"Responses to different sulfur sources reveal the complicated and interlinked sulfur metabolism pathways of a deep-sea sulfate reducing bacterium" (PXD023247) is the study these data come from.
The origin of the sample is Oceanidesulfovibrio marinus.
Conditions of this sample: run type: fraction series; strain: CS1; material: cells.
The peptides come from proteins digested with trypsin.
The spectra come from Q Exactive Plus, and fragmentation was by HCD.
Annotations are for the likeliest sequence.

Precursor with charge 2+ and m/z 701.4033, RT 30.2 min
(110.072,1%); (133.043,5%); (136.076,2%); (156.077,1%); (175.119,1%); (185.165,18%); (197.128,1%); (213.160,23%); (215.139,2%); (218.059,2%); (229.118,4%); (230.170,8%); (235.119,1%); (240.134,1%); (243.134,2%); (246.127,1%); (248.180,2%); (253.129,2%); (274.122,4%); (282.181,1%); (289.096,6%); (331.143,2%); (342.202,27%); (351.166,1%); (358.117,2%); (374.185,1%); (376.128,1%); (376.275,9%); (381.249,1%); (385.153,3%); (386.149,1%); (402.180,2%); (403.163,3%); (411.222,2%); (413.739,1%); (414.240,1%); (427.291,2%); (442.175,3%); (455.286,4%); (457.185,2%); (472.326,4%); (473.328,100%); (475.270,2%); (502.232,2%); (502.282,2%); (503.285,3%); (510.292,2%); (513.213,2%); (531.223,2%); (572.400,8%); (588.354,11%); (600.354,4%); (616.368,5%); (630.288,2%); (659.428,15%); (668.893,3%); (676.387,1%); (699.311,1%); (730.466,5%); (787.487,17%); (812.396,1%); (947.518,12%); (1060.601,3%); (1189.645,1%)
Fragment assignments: Imm-C(cam) = 133.043, a2 = 185.165, internal VP = 197.128, b2 = 213.160, internal EL-CO = 215.139, internal C(+57.02)G = 218.059, internal VE = 229.118, tag ion = 230.170, internal EL = 243.134, internal LC(+57.02)-CO = 246.127, internal LC(+57.02) = 274.122, internal C(+57.02)GA = 289.096, internal LC(+57.02)G = 331.143, b3 = 342.202, internal C(+57.02)GAS = 376.128, y1 = 376.275, internal ELC(+57.02)-H2O = 385.153, internal LC(+57.02)GA = 402.180, internal ELC(+57.02) = 403.163, a4 = 427.291, b4 = 455.286, y2 = 473.328, internal VELC(+57.02) = 502.232, y3 = 572.400, y4 = 659.428, y5 = 730.466, y6 = 787.487, b8-H2O = 812.396, y7 = 947.518, y8 = 1060.601, y9 = 1189.645
Candidate sequences:
  IVELC(+57.02)GASVPK(+229.16) [almost certain, 99%]
Modifications: carbamidomethylation on C5 and a TMT 6/10/11-plex tag on K11
Error: +1.4 ppm
Share of listed intensity explained: 80%
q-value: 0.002
Stretches of unproven order: I1-V2